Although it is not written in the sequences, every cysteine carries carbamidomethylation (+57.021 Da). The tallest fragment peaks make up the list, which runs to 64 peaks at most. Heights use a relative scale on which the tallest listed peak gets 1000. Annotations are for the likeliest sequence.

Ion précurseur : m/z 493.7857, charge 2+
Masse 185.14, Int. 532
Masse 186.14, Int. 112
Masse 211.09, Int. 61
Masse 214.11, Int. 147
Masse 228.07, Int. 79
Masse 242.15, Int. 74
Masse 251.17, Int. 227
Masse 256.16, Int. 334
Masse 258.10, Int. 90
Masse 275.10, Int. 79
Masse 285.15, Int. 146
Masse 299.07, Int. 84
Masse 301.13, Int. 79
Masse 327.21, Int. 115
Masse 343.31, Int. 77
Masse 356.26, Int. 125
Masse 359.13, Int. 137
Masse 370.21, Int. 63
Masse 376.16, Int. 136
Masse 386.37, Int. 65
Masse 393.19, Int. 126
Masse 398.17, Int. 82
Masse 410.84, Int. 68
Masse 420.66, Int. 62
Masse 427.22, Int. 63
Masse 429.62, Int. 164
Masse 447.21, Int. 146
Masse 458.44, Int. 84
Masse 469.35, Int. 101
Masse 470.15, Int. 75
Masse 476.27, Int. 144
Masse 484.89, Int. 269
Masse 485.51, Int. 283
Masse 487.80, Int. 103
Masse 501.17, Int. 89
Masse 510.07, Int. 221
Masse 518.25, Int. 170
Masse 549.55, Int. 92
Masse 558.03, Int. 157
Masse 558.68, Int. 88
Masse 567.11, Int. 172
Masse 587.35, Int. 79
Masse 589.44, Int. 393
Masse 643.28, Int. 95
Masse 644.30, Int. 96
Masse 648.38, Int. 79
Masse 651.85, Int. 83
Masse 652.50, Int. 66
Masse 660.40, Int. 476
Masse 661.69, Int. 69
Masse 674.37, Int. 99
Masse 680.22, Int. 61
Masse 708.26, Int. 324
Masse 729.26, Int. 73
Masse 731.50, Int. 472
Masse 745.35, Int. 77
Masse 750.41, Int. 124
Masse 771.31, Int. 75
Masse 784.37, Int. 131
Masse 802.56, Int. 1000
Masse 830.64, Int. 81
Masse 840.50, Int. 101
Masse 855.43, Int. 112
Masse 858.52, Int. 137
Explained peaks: 275.10 -> y2 +QK, 376.16 -> y3 +T, 447.21 -> y4 +A, 518.25 -> y5 +A, 589.44 -> y6 +A, 660.40 -> y7 +A, 731.50 -> y8 +A, 802.56 -> y9 +A, 458.44 -> y10^2 +L, 185.14 -> b2 +AL, 256.16 -> b3 +A, 327.21 -> b4 +A, 398.17 -> b5 +A, 469.35 -> b6 +A, 840.50 -> b10, 258.10 -> y2-17, 359.13 -> y3-17, 228.07 -> a3, 370.21 -> a5, 484.89 -> p-18^2
First choice: ALAAAAAATQK - 99%
Modified residues: none | Chemical formula: C42H75N13O14 | Mass error: +1.2 ppm | Share of listed intensity explained: 49% | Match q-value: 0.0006 | Species: Mus musculus | Precursor neutral mass: 985.557 Da

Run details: The sample analysed here came from Mus musculus. The study asks which proteins the TP53 target E3 ubiquitin ligase RNF144B controls during suppression of transformation. Oncogene-expressing (E1A and HRas G12V) mouse embryonic fibroblasts carrying a control shRNA against Renilla luciferase or an shRNA against Rnf144b were compared by label-free steady-state proteomics in three biological replicates each. Recorded for this sample: material: oncogene-expressing (E1A, HRas G12V) mouse embryonic fibroblasts; genotype: control shRNA (Renilla); medium: DMEM with 10% FBS. Digestion of the proteins employed trypsin. Spectra were acquired by HCD fragmentation; the instrument was Orbitrap Eclipse. Fragment masses are of low resolution, good to about 0.5 m/z.